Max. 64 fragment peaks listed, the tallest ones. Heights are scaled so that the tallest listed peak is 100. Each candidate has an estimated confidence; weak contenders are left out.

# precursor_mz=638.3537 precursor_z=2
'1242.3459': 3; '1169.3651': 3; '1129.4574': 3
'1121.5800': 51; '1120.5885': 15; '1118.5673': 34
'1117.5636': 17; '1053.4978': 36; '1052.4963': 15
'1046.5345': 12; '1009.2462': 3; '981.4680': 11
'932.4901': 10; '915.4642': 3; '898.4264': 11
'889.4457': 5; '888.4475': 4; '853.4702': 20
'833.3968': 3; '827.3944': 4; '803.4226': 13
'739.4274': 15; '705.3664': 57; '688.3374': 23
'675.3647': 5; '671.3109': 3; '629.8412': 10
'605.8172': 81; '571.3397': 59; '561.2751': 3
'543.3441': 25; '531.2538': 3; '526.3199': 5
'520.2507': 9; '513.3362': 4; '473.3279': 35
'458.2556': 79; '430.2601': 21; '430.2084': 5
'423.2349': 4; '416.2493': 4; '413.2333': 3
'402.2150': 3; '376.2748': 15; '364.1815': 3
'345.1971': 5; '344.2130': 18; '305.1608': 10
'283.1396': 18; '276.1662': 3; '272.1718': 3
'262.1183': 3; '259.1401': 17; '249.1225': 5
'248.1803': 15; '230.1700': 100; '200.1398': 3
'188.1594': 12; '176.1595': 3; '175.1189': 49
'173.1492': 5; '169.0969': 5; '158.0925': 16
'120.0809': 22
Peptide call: (tmt)-NNIPANFTR [0.99]
Modified residues: a TMT 6/10/11-plex tag on the N-terminus | Theoretical neutral mass: 1274.6934 Da | Precursor error: -0.5 ppm | Bonds covered: 7 of 8 | Stretches of unproven order: P4-A5
What each peak is: imm F = 120.0809 | y1-NH3 = 158.0925 | int(PA) = 169.0969 | y1 = 175.1189 | tag ion = 230.1700 | int(FT) = 249.1225 | y2-NH3 = 259.1401 | int(NF) = 262.1183 | y2 = 276.1662 | int(PAN) = 283.1396 | b1 = 344.2130 | y3 = 423.2349 | int(PANF) = 430.2084 | a2 = 430.2601 | b2 = 458.2556 | y4-NH3 = 520.2507 | int(PANFT) = 531.2538 | a3 = 543.3441 | b3 = 571.3397 | parent-NH3++ = 629.8412 | y6-NH3 = 688.3374 | y6 = 705.3664 | b5 = 739.4274 | b6 = 853.4702 | y8-NH3 = 915.4642 | y8 = 932.4901

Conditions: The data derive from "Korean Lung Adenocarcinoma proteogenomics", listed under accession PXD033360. Species of origin: Homo sapiens. Recorded for this sample: material: lung tissue; clinical group: never-smoker lung adenocarcinoma without EGFR or ALK alteration; extract: tryptic peptides, high-pH reversed-phase fraction, global proteome; fraction: 17. Peptides were produced with trypsin as the protease. Instrument: Q Exactive (fragmentation by HCD).